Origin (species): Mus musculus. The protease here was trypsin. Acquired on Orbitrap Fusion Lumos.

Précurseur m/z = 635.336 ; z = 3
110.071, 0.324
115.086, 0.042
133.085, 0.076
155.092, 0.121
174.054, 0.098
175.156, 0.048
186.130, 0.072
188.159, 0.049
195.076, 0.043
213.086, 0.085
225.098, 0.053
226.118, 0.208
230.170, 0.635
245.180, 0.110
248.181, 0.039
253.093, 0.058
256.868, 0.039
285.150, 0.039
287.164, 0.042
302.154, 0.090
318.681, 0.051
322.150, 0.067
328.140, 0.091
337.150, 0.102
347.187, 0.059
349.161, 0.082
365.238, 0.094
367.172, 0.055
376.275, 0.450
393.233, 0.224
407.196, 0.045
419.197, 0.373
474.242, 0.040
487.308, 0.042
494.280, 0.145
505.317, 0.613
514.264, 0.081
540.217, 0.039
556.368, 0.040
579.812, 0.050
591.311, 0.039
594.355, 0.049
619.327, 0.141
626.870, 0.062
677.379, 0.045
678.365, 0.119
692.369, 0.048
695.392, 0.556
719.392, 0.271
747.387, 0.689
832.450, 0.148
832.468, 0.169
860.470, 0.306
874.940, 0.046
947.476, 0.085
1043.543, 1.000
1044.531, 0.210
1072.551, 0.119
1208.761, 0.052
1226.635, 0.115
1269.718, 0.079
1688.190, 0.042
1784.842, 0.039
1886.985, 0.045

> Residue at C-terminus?
K (lysine).

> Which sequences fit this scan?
{"[TMT6plex]-YEPQLPDHW[Trp->Kynurenin]EK[TMT6plex]": 0.90}

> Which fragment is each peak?
mz,ion
110.07,immonium H
213.09,int PD
225.10,int DH-CO
226.12,int PQ
230.17,tag ion
253.09,int DH
328.14,int HW[Trp->Kynurenin]
365.24,a_1
376.28,y_1
393.23,b_1
474.24,y_5 2+
487.31,y_2-H2O
494.28,a_2
505.32,y_2
540.22,int PDHW[Trp->Kynurenin]
619.33,b_3
677.38,y_3-H2O
678.37,y_3-NH3
695.39,y_3
719.39,a_4
747.39,b_4
832.45,y_4
860.47,b_5
947.48,y_5
1044.53,y_6
1072.55,b_7